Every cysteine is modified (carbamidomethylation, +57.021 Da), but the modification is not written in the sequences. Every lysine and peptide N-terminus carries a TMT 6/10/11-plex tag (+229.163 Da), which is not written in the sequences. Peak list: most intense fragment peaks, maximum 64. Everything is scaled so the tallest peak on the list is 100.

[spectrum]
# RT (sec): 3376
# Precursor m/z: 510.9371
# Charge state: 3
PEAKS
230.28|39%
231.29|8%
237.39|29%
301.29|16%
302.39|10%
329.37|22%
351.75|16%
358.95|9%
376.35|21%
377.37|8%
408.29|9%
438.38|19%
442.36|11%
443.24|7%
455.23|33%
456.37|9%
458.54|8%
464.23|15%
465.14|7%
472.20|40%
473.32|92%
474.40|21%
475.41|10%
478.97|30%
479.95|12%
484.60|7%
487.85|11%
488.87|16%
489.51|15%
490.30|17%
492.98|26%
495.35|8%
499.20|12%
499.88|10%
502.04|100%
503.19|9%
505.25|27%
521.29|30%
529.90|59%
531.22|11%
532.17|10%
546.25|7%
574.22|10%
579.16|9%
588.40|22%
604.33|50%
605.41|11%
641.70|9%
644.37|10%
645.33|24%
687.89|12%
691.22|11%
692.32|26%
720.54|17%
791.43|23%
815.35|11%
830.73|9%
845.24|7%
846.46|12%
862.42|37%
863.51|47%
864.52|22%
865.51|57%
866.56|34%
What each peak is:
237.39,y2++
358.95,y4++
376.35,y1
408.29,b5++
455.23,y2-H2O or y6-H2O++
464.23,y6++
472.20,b6++
473.32,y2
474.40,y2 13C
505.25,parent-H2O+++
529.90,b7++
588.40,y3
604.33,b3
605.41,b3 13C
815.35,b5
Call: MDQPNQDPK
Conf.: very high, 99%
PTMs: only the fixed ones; Formula: C59[13C]8H109N15[15N]2O21S; Calculated mass: 1529.7914 Da; Error: -1.2 ppm; Explained intensity: 33%; Cleavages seen: 5 of 8; Observed mass: 1529.789 Da; Order taken from the database: M1-Q3, P4-N5

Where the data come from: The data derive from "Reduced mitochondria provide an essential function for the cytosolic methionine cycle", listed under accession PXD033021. In terms of species, the sample is from Paratrimastix pyriformis. The sample: material: cells; tmt channels: differential centrifugation subcellular fractions (LOPIT). Enzyme: trypsin. Instrument: Orbitrap Fusion, CID. Fragment masses are of low resolution, good to about 0.5 m/z.